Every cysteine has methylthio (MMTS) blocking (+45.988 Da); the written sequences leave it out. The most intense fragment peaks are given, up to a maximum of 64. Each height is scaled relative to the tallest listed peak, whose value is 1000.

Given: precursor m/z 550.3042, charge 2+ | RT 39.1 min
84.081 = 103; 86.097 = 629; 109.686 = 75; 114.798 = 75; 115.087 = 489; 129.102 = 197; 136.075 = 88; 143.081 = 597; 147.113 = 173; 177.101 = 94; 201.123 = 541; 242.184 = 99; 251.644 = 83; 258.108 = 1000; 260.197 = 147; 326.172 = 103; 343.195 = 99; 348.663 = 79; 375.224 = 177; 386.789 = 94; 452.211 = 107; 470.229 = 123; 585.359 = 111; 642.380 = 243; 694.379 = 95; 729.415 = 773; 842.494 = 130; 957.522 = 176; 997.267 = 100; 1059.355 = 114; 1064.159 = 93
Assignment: AADISGPLDLK (confidence 0.99)
Chemical formula: C48H82N12O17
Explained intensity: 81%
Bonds covered: 8 of 10
Protein: NADH dehydrogenase [ubiquinone] iron-sulfur protein 4, mitochondrial (LOC103507028, A0A3Q0INC3)
Position in protein: 33-43
Taxon: Diaphorina citri
Neutral mass: 1098.594 Da
Assignments: imm(K-NH3) (84.081) | imm(L/I) (86.097) | a2 (115.087) | y1-H2O (129.102) | b2 (143.081) | y1 (147.113) | internal-IS (201.123) | y2-H2O (242.184) | b3 (258.108) | y2 (260.197) | internal-PLD (326.172) | y3 (375.224) | y5 (585.359) | y6 (642.380) | y7 (729.415) | y8 (842.494) | y9 (957.522)

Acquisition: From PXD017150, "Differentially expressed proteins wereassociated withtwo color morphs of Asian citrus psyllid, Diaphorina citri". Organism: Diaphorina citri. enzyme=trypsin. Run on Q Exactive.